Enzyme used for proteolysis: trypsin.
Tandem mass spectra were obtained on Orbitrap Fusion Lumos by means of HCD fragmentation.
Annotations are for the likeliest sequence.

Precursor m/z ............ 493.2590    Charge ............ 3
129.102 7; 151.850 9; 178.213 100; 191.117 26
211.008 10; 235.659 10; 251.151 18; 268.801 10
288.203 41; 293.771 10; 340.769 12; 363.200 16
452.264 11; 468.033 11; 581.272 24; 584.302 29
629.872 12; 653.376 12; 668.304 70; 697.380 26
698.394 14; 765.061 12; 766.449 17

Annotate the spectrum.
363.200 = y(3) +STR; 581.272 = y(5) +SM; 668.304 = y(6) +S; 251.151 = b(2) +HL; 584.302 = b(4) +WF; 697.380 = b(5) +L

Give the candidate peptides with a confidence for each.
HLWFLISSMSTR - almost certain

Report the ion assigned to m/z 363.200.
The peak at m/z 363.200 is assigned to y(3), which represents the last 3 residues (STR), charge 1+.

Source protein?
Ubiquitin-protein ligase E3C (UBE3C, Q15386), residues 458 to 469.

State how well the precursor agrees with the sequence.
The theoretical m/z is 493.2589, which gives an error of +0.3 ppm.